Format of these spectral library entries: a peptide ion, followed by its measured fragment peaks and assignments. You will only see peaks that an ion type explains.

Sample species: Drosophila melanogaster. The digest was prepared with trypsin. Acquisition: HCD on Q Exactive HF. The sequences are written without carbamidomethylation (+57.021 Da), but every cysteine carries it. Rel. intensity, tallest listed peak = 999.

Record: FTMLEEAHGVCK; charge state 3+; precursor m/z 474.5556
102.055 49 E immonium
104.053 55 M immonium
110.071 315 H immonium
120.081 999 F immonium
129.102 230 y1-H2O+
130.086 135 y1-NH3+
147.113 190 y1+
221.128 159 a2+
249.123 123 b2+
307.140 44 y2+
346.182 44 int. TML
463.234 40 y4+
521.753 40 y9++
600.287 59 y5+
800.380 37 y7+
911.391 36 y8-H2O+
929.411 125 y8+
1042.491 37 y9+
ID confidence: 99%

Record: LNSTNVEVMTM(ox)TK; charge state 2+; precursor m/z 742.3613
129.103 259 y1-H2O+
130.086 182 y1-NH3+
147.113 327 y1+
200.140 119 a2+
211.109 284 b2-NH3+
228.134 848 b2+
248.160 116 y2+
285.119 181 int. NST-H2O
297.157 197 b3-H2O+
298.142 75 b3-NH3+
303.128 58 int. NST
315.167 236 b3+
331.198 49 y3-CH4SO+
395.196 242 y3+
398.206 78 b4-H2O+
432.249 239 y4-CH4SO+
496.248 402 y4+
513.229 69 b5-NH3+
530.256 56 b5+
563.289 253 y5-CH4SO+
612.297 95 b6-NH3+
627.285 603 y5+
662.356 274 y6-CH4SO+
726.352 534 y6+
791.398 582 y7-CH4SO+
837.390 113 y7-H2O+
855.394 999 y7+
890.466 253 y8-CH4SO+
954.465 414 y8+
1004.510 271 y9-CH4SO+
1068.507 434 y9+
1169.555 189 y10+
1192.587 276 y11-CH4SO+
1256.579 268 y11+
ID confidence: 99%

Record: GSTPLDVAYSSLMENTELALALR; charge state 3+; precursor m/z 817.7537
175.119 417 y1+
185.128 127 int. LA
201.124 112 int. SL
228.098 94 b3-H2O+
261.089 84 int. ME
326.170 536 int. PLD
359.242 539 y3+
472.322 439 y4+
543.363 999 y5+
656.447 821 y6+
659.341 81 int. PLDVAY
670.332 90 b7+
785.488 751 y7+
886.534 445 y8+
982.576 105 y9-H2O+
983.546 281 y9-NH3+
1000.585 615 y9+
1111.613 126 y10-H2O+
1112.595 331 y10-NH3+
1129.631 551 y10+
1243.640 148 y11-NH3+
1260.648 550 y11+
ID confidence: 99%

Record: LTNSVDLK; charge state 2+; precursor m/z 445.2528
72.082 75 V immonium
74.061 48 T immonium
84.082 102 K-NH3 immonium
86.097 999 L/I immonium
87.056 48 N immonium
88.040 34 D immonium
129.103 164 y1-H2O+
130.087 110 y1-NH3+
147.113 300 y1+
187.144 282 a2+
197.129 17 b2-H2O+
215.140 125 b2+
242.187 35 y2-H2O+
260.197 306 y2+
283.143 17 int. NSV-H2O
301.151 11 int. NSV
303.131 10 int. TNS
375.225 91 y3+
416.176 64 int. NSVD
474.295 15 y4+
561.326 74 y5+
658.343 35 y6-NH3+
675.369 141 y6+
776.416 76 y7+
ID confidence: 99%